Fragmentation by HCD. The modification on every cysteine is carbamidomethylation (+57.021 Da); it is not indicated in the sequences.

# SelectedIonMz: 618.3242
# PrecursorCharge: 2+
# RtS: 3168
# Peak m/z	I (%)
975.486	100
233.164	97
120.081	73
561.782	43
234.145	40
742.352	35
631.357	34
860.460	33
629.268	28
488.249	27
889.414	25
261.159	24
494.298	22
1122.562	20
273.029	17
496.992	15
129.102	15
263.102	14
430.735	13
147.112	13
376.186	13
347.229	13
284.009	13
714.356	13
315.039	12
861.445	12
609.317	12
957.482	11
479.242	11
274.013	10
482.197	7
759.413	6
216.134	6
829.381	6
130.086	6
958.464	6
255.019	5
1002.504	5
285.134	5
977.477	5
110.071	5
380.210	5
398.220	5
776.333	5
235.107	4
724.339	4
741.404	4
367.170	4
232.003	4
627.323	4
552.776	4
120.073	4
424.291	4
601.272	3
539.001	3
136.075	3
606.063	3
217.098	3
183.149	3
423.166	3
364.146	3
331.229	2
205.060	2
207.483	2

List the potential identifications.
{"LFDTQHFISK": "99%"}

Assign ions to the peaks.
110.071	immonium H
120.081	immonium F
129.102	y1-18
130.086	y1-17
147.112	y1
216.134	y2-18
233.164	a2
234.145	y2
235.107	internal-FD-28
261.159	b2
263.102	internal-FD
285.134	internal-HF
347.229	y3
367.170	internal-TQH
376.186	b3
380.210	y6^2
398.220	internal-HFI
430.735	y7^2
479.242	y8-18^2
482.197	internal-DTQH
488.249	y8^2
494.298	y4
552.776	y9-18^2
561.782	y9^2
609.317	precursor-18^2
631.357	y5
714.356	a6
724.339	b6-18
741.404	y6-18
742.352	b6
759.413	y6
860.460	y7
889.414	b7
957.482	y8-18
958.464	y8-17
975.486	y8
1002.504	b8
1122.562	y9

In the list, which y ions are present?
y1, y2, y3, y4, y5, y6, y7, y8 and y9.

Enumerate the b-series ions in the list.
b2, b3, b6, b7 and b8.